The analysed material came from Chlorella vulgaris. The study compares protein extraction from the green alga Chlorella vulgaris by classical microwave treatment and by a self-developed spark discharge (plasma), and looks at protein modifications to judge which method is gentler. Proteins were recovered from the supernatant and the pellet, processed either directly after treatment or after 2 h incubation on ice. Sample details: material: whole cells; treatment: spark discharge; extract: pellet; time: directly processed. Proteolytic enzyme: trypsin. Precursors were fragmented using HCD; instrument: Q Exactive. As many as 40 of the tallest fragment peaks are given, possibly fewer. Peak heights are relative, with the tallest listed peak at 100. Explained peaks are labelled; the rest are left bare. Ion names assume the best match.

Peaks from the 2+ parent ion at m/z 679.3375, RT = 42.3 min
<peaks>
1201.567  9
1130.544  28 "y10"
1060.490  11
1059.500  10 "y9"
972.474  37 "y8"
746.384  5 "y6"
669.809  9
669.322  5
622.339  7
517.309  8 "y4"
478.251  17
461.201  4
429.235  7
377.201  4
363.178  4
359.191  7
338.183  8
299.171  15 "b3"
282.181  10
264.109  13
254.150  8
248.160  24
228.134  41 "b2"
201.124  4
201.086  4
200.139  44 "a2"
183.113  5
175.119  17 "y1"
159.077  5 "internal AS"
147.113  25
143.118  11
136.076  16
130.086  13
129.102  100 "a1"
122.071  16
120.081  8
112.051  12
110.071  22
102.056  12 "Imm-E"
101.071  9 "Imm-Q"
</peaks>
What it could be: {"[+57.0215]-VAASPENDLTQR": 0.70, "another sequence or form": 0.30}
Measured neutral mass: 1356.660 Da